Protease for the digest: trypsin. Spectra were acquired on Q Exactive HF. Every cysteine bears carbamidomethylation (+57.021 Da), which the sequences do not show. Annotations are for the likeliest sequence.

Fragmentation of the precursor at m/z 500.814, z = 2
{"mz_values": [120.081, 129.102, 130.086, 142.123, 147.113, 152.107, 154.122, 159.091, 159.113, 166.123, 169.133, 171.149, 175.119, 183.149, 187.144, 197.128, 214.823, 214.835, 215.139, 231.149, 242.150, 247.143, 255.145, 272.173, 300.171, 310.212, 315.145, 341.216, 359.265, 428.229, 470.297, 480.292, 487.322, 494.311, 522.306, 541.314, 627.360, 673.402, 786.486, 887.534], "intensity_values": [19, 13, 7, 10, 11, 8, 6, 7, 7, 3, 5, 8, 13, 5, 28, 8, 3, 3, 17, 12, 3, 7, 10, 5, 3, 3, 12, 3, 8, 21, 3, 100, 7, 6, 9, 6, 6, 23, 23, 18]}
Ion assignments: 147.113: y1 +K, 359.265: y3 +LV, 487.322: y4 +Q, 673.402: y5 +W, 786.486: y6 +L, 887.534: y7 +T, 215.139: b2 +LT, 129.102: y1-18, 130.086: y1-17, 470.297: y4-17, 197.128: b2-18, 310.212: b3-18, 187.144: a2, 341.216: internal QLV, 428.229: internal LWQ, 541.314: internal LWQL, 159.091: imm(W)
Ranking:
1. LTLWQLVK (very high)
Mods: none | Chemical formula: C49H81N11O11 | Calculated monoisotopic mass: 999.6117 Da | Intensity explained: 44% | Cleavages seen: 6 of 7 | Measured neutral mass: 999.613 Da | Order not fixed by the main ion series: L6-V7